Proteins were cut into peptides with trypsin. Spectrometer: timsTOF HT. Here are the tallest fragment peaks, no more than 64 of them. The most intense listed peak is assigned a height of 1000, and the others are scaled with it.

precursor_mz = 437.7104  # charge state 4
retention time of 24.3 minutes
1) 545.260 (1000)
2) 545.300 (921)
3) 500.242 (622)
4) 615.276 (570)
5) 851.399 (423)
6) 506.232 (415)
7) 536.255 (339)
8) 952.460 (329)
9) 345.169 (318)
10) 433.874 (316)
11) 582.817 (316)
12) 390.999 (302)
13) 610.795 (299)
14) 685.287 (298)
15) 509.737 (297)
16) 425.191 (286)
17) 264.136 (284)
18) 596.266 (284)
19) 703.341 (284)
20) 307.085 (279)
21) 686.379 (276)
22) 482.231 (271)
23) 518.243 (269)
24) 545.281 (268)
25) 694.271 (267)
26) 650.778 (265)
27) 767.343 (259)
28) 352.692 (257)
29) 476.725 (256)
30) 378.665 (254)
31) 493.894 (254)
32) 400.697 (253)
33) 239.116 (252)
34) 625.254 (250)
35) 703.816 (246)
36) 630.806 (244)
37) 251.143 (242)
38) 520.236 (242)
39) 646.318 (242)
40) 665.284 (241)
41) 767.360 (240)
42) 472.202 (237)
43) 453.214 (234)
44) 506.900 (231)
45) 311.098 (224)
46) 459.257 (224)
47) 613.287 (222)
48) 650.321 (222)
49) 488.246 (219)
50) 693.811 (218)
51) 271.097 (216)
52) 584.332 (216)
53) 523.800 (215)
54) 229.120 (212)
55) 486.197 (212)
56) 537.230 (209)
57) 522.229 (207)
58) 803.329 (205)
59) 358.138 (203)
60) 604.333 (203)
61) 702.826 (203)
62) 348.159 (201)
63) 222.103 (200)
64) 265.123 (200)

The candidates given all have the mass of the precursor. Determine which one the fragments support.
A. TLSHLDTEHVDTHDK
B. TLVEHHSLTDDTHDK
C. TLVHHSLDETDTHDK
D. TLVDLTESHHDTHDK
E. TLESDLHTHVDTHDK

E, TLESDLHTHVDTHDK. Ion matches (b and y): 4 for A, 3 for B, 4 for C, 3 for D and 8 for E.

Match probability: 99%
Annotated peaks: 476.725 y8++ | 482.231 y4-H2O | 500.242 y4 | 536.255 y9-H2O++ | 545.260 y9++ | 615.276 y5 | 693.811 y12-H2O++ | 702.826 y12++ | 767.343 y13++ | 851.399 y7 | 952.460 y8